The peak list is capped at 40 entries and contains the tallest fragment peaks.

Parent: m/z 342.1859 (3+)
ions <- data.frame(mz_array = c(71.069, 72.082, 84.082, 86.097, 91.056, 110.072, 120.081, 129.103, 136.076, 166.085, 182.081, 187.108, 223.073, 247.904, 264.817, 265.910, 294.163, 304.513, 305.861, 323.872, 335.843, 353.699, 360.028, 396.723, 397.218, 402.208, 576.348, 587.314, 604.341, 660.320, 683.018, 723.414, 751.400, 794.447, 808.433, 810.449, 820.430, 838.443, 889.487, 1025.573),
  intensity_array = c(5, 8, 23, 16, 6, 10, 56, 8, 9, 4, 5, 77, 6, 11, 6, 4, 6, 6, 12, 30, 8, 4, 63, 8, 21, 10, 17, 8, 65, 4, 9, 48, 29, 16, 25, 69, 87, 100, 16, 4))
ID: RPRGHFSPA (fairly high, 90%)
Modifications: none | Molecular formula: C45H69N17O11 | Error: -0.4 ppm | Backbone bonds with an ion: 3 of 8 | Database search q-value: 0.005 | Source protein: Coiled-coil domain-containing protein 90B, mitochondrial (CCDC90B, Q9GZT6) | Residues the ladder does not order: R1-H5, P8-A9
Explained peaks: imm(H) 110.07, imm(F) 120.08, y2 187.11, b5-17^2 294.16, a5 576.35, b5-17 587.31, b5 604.34, a6 723.41, b6 751.40, a7 810.45, b7-18 820.43, b7 838.44

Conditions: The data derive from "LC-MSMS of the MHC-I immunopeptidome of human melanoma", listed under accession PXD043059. Taxon: Homo sapiens. Recorded for this sample: extract: MHC class I immunoprecipitated peptides. The analysis was done without digesting the sample with a protease. The peptides were measured on orbitrap.